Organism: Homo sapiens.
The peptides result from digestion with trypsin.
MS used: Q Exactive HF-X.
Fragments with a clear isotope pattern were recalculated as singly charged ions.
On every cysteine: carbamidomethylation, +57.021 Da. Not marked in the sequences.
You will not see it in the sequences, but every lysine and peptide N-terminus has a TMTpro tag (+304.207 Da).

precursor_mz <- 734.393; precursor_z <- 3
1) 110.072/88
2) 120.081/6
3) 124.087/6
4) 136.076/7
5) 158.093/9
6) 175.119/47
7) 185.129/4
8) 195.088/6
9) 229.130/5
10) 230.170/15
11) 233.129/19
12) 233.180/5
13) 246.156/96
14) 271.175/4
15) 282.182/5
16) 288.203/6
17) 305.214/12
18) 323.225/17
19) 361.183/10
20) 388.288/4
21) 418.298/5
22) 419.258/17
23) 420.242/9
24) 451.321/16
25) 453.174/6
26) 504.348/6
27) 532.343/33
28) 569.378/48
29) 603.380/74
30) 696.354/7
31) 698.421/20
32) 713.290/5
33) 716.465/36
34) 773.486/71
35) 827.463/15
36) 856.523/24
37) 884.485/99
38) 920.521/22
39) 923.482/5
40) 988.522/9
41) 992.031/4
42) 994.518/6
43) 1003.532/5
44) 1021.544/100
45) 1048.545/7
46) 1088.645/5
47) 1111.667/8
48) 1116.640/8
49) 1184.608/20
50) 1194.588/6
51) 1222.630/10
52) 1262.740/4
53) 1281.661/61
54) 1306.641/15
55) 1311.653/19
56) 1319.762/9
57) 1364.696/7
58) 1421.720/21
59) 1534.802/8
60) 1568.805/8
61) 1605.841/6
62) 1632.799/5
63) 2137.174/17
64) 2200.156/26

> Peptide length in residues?
The peptide is 17 residues long.

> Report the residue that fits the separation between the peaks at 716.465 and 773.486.
They sit 57.021 apart, and that matches glycine (G) (residue mass 57.021).

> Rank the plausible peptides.
NLALGM[Oxidation]PYHGEEPLALR
Assignment confidence: confident

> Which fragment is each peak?
y1 at 175.119; y2 at 288.203; y5 at 569.378; y6 at 698.421; y7 at 827.463; y8 at 884.485; y9 at 1021.544; y10 at 1184.608; y11 at 1281.661; b1 at 419.258; b2 at 532.343; b3 at 603.380; b4 at 716.465; b5 at 773.486; b6 at 920.521; b12 at 1632.799; y1-NH3 at 158.093; y2-NH3 at 271.175; y9-H2O at 1003.532; y12-CH4SO at 1364.696; y13-CH4SO at 1421.720; y14-CH4SO at 1534.802; y15-CH4SO at 1605.841; b6-CH4SO at 856.523; b8-CH4SO at 1116.640; b12-CH4SO at 1568.805; a2 at 504.348; LA internal at 185.129; HG internal at 195.088; PLA internal at 282.182; HGEE internal at 453.174; PYHGEE internal at 713.290; Imm-H at 110.072; Imm-Y at 136.076; whole tag at 305.214